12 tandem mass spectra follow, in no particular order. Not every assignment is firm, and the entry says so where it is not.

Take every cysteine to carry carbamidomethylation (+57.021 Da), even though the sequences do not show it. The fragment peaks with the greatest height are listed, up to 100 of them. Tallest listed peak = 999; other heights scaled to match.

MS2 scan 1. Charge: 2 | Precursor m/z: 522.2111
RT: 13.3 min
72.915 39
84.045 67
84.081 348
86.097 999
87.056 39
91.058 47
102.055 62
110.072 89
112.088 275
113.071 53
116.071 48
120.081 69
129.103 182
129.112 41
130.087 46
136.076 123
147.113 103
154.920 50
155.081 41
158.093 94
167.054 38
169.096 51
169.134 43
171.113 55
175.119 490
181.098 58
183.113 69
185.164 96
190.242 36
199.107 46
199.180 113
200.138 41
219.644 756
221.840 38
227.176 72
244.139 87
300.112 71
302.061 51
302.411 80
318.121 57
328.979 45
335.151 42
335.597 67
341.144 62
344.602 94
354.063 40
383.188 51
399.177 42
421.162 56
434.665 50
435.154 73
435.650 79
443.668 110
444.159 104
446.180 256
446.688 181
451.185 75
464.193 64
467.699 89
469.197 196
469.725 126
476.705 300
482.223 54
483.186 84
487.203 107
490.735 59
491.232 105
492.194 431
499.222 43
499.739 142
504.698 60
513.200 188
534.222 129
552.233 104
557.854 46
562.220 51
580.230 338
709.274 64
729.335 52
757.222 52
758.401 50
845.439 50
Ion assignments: 86.097 -> imm(L/I), 175.119 -> y1, 580.230 -> b5, 112.088 -> imm(R-NH3), 446.180 -> y3-H2O, 513.200 -> prec-H2O^2+, 199.180 -> a2, 552.233 -> a5, 158.093 -> y1-NH3, 451.185 -> b4, 227.176 -> b2, 84.045 -> imm(E-H2O), 464.193 -> y3, 709.274 -> b6, 102.055 -> imm(E), 318.121 -> y2-NH3, 562.220 -> b5-H2O, 335.151 -> y2, 129.112 -> imm(R), 354.063 -> int E(ca)GE
Best candidate: LLEGEECR and a calcium ion in place of two protons (+37.947 Da), position not fixed by the fragments - fairly confident

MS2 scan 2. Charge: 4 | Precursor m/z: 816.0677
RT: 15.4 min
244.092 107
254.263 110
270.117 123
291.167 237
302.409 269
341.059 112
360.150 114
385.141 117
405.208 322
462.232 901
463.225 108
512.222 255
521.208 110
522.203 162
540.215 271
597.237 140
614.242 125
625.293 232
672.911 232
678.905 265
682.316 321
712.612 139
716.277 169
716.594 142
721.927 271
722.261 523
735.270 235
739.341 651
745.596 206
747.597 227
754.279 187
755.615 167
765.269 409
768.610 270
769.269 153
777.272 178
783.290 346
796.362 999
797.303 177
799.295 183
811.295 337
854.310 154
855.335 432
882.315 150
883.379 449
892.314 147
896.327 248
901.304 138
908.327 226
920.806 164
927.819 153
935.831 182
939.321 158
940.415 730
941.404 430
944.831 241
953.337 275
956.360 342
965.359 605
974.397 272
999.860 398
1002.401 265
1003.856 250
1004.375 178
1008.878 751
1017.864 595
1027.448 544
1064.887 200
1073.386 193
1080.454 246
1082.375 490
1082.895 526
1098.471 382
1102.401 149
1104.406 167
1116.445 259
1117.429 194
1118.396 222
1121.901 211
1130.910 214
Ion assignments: no assignments
Best candidate: not identified

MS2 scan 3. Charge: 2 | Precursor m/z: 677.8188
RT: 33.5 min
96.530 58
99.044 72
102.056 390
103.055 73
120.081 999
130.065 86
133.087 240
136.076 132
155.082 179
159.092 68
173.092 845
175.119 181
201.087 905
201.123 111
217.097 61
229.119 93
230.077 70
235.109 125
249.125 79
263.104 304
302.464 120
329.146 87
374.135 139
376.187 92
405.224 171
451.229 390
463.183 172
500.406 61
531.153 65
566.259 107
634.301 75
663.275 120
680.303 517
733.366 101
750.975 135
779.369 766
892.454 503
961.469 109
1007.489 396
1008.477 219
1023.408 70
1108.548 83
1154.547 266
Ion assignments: 120.081 -> imm(F), 201.087 -> b2, 173.092 -> a2, 779.369 -> y6, 680.303 -> y5, 892.454 -> y7, 1007.489 -> y8, 451.229 -> y3, 102.056 -> imm(E), 263.104 -> int FD, 1154.547 -> y9, 175.119 -> y1, 463.183 -> b4, 235.109 -> int FD-CO, 663.275 -> y5-NH3, 201.123 -> int DI-CO, 566.259 -> y4, 229.119 -> int DI, 376.187 -> int FDI, 329.146 -> int VND, 230.077 -> int ND
Best candidate: AEFDIVNDFT(fo)R - fairly confident
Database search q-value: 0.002 | Order taken from the database: A1-E2, F9-T10

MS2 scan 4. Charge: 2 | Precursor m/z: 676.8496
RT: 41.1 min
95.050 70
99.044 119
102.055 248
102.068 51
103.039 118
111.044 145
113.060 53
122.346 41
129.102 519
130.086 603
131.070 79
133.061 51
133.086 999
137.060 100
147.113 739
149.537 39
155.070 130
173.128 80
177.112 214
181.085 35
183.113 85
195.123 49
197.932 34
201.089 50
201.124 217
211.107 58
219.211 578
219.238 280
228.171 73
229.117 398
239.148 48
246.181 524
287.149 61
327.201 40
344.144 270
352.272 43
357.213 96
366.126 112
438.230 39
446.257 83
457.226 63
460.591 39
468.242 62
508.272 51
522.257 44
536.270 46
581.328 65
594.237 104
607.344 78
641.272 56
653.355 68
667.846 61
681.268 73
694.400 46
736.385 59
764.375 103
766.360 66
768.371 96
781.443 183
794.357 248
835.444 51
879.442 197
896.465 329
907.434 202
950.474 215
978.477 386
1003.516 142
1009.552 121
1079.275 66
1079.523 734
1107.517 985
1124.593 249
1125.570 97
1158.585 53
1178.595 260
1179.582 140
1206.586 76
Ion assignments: 229.117 -> b2, 896.465 -> y7, 1178.595 -> b10, 1124.593 -> y9, 201.124 -> a2, 879.442 -> y7-NH3, 781.443 -> y6, 653.355 -> y5, 457.226 -> b4, 667.846 -> prec-H2O^2+, 211.107 -> b2-H2O
Best candidate: S(fo)IIDDKNINHR - tentative; or (fo)-SIIDDKNINHR - doubtful

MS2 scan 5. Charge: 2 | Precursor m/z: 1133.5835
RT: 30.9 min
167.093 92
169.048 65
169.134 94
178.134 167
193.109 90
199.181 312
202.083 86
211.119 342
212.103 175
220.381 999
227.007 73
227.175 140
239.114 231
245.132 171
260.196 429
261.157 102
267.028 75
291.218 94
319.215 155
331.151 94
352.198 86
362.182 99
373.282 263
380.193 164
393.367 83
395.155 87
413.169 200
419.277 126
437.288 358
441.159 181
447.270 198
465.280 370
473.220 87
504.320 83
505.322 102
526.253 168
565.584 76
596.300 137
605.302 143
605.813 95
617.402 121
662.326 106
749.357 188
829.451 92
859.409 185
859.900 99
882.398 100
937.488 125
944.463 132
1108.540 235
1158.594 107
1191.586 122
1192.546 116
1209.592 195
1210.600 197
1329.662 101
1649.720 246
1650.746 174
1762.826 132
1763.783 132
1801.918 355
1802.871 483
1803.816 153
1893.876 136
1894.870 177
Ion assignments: 260.196 -> y2, 465.280 -> b4, 437.288 -> a4, 199.181 -> a2, 373.282 -> y3, 1108.540 -> b10, 447.270 -> b4-H2O, 1210.600 -> b11 M+1, 1209.592 -> b11, 441.159 -> int LDN(-nh3)D, 1894.870 -> b17 M+1, 605.302 -> b11^2+, 227.175 -> b2, 596.300 -> b11-H2O^2+, 1893.876 -> b17, 944.463 -> y8, 1762.826 -> b16, 937.488 -> b8, 1191.586 -> b11-H2O, 617.402 -> y5, 1158.594 -> y10, 1329.662 -> y12, 829.451 -> y7, 352.198 -> int ITH, 504.320 -> y4
Best candidate: IITHPNFNGNTLDN(-nh3)DIMLIK - leaning

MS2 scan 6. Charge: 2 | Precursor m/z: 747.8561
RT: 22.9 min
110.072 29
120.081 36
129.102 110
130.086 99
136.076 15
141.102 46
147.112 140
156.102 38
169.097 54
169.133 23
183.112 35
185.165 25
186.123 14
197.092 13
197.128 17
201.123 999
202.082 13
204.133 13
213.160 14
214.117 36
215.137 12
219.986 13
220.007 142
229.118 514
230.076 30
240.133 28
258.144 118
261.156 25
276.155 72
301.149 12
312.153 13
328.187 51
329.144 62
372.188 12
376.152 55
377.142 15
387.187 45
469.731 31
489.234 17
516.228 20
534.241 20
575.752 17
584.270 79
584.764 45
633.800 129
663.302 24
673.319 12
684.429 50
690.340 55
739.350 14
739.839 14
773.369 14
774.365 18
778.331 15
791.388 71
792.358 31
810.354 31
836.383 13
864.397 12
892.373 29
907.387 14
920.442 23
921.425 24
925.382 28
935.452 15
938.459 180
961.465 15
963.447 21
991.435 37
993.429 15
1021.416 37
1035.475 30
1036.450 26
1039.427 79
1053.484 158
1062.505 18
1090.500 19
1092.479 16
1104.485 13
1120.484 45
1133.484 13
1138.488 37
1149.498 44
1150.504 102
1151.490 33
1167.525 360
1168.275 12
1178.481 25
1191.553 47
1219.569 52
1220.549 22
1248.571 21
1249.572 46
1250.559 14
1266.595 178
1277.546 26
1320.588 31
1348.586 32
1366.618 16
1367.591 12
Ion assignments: 201.123 -> a2, 229.118 -> b2, 1167.525 -> y9, 938.459 -> y7, 1266.595 -> y10, 1053.484 -> y8, 147.112 -> y1, 633.800 -> y10^2+, 258.144 -> y2-H2O, 129.102 -> y1-H2O, 1150.504 -> y9-NH3, 130.086 -> y1-NH3, 584.270 -> y9^2+, 276.155 -> y2, 791.388 -> y6, 329.144 -> int VND, 690.340 -> y5, 328.187 -> b3, 1249.572 -> y10-NH3, 387.187 -> y3-H2O, 120.081 -> imm(F), 214.117 -> int VN, 469.731 -> y7^2+, 230.076 -> int ND, 1035.475 -> y8-H2O, 1036.450 -> y8-NH3, 185.165 -> int IV-CO, 921.425 -> y7-NH3, 920.442 -> y7-H2O, 516.228 -> y4-H2O, 534.241 -> y4, 774.365 -> y6-NH3, 575.752 -> y9-NH3^2+, 961.465 -> b8, 213.160 -> int IV, 186.123 -> int VN-CO, 202.082 -> int ND-CO, 673.319 -> y5-NH3
Best candidate: DIVNDFTREEEK - confident
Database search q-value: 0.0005 | Order taken from the database: D1-I2

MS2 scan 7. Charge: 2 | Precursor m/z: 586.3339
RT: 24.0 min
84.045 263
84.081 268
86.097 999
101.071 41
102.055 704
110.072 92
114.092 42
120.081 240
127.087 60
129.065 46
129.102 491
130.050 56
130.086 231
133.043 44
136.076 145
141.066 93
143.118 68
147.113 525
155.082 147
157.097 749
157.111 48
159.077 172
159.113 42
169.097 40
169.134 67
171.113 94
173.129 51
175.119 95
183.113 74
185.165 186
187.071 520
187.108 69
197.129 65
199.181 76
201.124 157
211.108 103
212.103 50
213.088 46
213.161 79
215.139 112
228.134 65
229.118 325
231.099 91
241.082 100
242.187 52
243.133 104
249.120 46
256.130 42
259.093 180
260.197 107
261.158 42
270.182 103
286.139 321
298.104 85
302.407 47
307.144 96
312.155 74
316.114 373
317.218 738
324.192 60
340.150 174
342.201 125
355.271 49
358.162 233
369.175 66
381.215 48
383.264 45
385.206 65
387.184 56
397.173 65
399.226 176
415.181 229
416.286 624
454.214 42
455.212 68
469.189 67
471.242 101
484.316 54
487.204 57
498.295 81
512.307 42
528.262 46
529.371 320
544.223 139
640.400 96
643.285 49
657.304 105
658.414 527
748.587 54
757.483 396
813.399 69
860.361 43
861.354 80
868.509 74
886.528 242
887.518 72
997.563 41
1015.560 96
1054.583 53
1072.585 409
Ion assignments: 86.097 -> imm(L/I), 102.055 -> imm(E), 147.113 -> y1, 129.102 -> a1, 757.483 -> y6, 286.139 -> b2, 84.081 -> imm(K-NH3), 84.045 -> imm(E-H2O), 886.528 -> y7, 130.086 -> y1-NH3, 415.181 -> b3, 342.201 -> int DLI, 260.197 -> y2, 1015.560 -> y8, 868.509 -> y7-H2O, 397.173 -> b3-H2O, 387.184 -> a3, 242.187 -> y2-H2O, 355.271 -> y3-H2O, 528.262 -> b4, 997.563 -> y8-H2O
Best candidate: K(fo)EEIRDLIK - tentative; or (fo)-KEEIRDLIK - tentative

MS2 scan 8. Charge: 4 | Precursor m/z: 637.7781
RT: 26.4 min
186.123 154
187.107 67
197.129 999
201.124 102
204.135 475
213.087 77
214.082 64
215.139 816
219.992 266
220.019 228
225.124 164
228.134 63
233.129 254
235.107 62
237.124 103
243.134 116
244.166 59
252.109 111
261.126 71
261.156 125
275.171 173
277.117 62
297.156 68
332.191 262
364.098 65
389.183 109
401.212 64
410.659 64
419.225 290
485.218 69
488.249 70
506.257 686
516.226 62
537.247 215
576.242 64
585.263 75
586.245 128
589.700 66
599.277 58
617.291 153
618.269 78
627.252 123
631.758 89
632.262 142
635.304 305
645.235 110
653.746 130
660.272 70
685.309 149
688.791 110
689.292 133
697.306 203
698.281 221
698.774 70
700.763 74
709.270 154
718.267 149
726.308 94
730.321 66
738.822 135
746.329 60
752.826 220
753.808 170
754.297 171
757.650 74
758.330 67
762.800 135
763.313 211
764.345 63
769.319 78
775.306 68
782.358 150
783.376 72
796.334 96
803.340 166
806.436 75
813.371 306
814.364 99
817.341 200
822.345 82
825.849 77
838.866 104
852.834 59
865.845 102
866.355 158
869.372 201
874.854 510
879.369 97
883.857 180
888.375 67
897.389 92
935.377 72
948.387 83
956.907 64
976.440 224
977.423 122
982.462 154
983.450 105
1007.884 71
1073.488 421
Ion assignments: 215.139 -> a2, 506.257 -> y6, 874.854 -> b15-H2O^2+, 204.135 -> y2, 635.304 -> y7, 419.225 -> y5, 332.191 -> y4, 869.372 -> b7-H2O, 817.341 -> b14-H2O^2+, 883.857 -> b15^2+, 275.171 -> y3, 225.124 -> b2-H2O, 186.123 -> y2-H2O, 982.462 -> b8-H2O, 709.270 -> y14-H2O^2+, 617.291 -> y7-H2O, 782.358 -> y8, 718.267 -> y14^2+, 653.746 -> y13^2+, 243.134 -> b2, 252.109 -> int HN, 645.235 -> y13-NH3^2+, 983.450 -> b8-NH3, 879.369 -> y9-H2O, 726.308 -> y20^3+, 897.389 -> y9, 948.387 -> b16-H2O^2+, 822.345 -> y16-H2O^2+, 769.319 -> y21^3+, 618.269 -> b5-H2O, 488.249 -> y6-H2O, 888.375 -> y17^2+, 187.107 -> y2-NH3, 956.907 -> y18^2+, 401.212 -> y5-H2O, 764.345 -> y8-H2O, 228.134 -> int NL, 277.117 -> int FE
Best candidate: EIETYHNLLEGGQEDFESSGAGK and a potassium ion in place of a proton (+37.956 Da), position not fixed by the fragments - fairly confident

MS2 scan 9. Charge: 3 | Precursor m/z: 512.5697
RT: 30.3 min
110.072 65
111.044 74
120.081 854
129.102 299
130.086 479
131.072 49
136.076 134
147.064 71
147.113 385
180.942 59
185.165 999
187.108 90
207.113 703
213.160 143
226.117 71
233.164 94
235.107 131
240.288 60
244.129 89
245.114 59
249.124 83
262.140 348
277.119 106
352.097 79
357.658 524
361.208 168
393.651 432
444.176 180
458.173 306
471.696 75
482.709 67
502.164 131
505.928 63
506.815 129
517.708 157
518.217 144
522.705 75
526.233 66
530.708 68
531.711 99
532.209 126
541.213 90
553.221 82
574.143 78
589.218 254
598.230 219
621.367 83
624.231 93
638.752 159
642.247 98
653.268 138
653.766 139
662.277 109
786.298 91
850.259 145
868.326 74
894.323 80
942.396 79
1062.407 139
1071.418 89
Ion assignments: 185.165 -> a2, 120.081 -> imm(F), 207.113 -> int SF-CO, 130.086 -> y1-NH3, 147.113 -> y1, 262.140 -> y2, 129.102 -> y1-H2O, 361.208 -> y3, 213.160 -> b2, 1062.407 -> b9, 653.766 -> y11-NH3^2+, 653.268 -> b6-H2O, 235.107 -> int SF, 662.277 -> y11^2+, 277.119 -> int EF, 786.298 -> b7, 187.108 -> int VS, 244.129 -> y2-H2O, 621.367 -> y5, 249.124 -> int EF-CO, 245.114 -> y2-NH3
Best candidate: LVSFEGDEFIVDK and a calcium ion in place of two protons (+37.947 Da), position not fixed by the fragments - fairly confident

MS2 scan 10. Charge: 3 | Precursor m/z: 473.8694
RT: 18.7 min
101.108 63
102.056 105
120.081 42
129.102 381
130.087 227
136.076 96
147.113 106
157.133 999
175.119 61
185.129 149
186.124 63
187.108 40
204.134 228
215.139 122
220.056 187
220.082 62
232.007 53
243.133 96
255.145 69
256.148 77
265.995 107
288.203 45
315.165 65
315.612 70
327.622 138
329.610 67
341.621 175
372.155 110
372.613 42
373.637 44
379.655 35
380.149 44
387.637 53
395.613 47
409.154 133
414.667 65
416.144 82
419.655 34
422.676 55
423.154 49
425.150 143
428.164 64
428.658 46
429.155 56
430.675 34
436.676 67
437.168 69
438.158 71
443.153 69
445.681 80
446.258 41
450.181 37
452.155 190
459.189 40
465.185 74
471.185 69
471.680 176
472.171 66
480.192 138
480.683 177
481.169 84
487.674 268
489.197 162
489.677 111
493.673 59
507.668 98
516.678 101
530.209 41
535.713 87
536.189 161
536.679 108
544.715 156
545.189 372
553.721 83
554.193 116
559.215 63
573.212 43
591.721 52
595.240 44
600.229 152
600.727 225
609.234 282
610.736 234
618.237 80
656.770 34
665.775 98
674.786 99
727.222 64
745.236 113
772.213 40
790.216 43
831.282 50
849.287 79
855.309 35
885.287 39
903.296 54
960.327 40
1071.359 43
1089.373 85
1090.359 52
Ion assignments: 157.133 -> a2, 129.102 -> y1-H2O, 609.234 -> y10-H2O^2+, 204.134 -> y2, 130.087 -> y1-NH3, 480.683 -> y8-NH3^2+, 489.197 -> y8^2+, 544.715 -> y9-H2O^2+, 185.129 -> b2, 480.192 -> y8-H2O^2+, 147.113 -> y1, 102.056 -> imm(E), 674.786 -> y11^2+, 665.775 -> y11-H2O^2+, 136.076 -> imm(Y), 553.721 -> y9^2+, 618.237 -> y10^2+, 445.681 -> y7^2+, 437.168 -> y7-NH3^2+, 436.676 -> y7-H2O^2+, 315.165 -> y3-H2O, 101.108 -> imm(K), 186.124 -> y2-H2O, 595.240 -> y5-H2O, 380.149 -> y6-NH3^2+, 446.258 -> y4, 187.108 -> y2-NH3, 379.655 -> y6-H2O^2+
Best candidate: ALEESNYELEGK and a calcium ion in place of two protons (+37.947 Da), position not fixed by the fragments - fairly confident

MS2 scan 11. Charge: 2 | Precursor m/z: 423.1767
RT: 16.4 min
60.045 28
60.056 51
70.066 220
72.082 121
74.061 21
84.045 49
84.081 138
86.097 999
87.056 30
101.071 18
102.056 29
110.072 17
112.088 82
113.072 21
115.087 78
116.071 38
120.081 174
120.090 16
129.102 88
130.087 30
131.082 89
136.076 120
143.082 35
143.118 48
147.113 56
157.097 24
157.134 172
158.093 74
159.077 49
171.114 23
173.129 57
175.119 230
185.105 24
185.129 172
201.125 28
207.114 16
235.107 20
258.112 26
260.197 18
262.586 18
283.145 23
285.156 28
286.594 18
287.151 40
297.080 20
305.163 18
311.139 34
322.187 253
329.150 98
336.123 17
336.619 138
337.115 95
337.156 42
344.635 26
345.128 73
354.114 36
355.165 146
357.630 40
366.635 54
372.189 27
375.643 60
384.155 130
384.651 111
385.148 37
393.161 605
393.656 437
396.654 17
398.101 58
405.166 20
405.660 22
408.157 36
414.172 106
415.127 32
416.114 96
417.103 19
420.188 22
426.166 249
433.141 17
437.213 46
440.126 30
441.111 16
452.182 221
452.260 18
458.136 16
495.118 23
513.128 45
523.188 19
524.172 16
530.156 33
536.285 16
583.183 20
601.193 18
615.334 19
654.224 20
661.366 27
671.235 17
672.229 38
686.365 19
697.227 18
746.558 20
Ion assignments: 86.097 -> imm(L/I), 322.187 -> y2, 175.119 -> y1, 120.081 -> imm(F), 185.129 -> b2, 157.134 -> a2, 414.172 -> prec-H2O^2+, 112.088 -> imm(R-NH3), 158.093 -> y1-NH3, 366.635 -> y6^2+, 437.213 -> y3, 357.630 -> y6-H2O^2+, 420.188 -> y3-NH3, 305.163 -> y2-NH3, 286.594 -> y4-H2O^2+, 671.235 -> b6, 524.172 -> b5
Best candidate: LAADDFR and a calcium ion in place of two protons (+37.947 Da), position not fixed by the fragments - fairly confident

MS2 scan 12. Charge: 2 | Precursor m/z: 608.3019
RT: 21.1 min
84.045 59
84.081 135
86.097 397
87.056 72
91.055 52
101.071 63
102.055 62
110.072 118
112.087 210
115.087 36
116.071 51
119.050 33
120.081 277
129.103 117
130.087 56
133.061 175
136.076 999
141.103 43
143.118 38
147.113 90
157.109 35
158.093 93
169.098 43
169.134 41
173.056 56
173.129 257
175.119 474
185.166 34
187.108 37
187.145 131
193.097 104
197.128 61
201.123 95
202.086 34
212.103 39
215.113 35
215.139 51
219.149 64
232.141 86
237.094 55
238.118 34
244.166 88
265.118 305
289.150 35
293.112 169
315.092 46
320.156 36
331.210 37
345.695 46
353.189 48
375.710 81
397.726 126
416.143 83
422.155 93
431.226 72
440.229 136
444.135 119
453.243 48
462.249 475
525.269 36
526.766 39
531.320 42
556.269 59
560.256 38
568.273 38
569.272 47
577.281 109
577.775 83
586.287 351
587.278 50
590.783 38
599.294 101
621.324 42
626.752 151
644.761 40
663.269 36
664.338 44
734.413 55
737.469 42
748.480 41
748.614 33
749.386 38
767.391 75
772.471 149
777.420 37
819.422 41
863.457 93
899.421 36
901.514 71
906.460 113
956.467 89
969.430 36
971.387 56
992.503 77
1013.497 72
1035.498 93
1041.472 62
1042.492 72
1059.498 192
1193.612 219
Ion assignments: 136.076 -> imm(Y), 175.119 -> y1, 86.097 -> imm(L/I), 112.087 -> imm(R-NH3), 772.471 -> y7, 444.135 -> b3, 599.294 -> prec-H2O^2+, 158.093 -> y1-NH3, 1035.498 -> y9-NH3, 232.141 -> y2, 416.143 -> a3, 901.514 -> y8, 101.071 -> imm(Q), 1041.472 -> b9, 102.055 -> imm(E), 84.045 -> imm(E-H2O), 315.092 -> b2, 531.320 -> y5, 526.766 -> y9^2+, 331.210 -> y3, 157.109 -> y1-H2O, 215.113 -> y2-NH3
Best candidate: YEELQVTVGR and a sodium ion in place of a proton (+21.982 Da), position not fixed by the fragments - fairly confident

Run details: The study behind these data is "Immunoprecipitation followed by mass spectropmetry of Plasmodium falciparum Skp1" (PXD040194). Organism(s): Plasmodium falciparum 3D7. Digestion: trypsin. Fragment spectra were generated by HCD and measured on Q Exactive HF.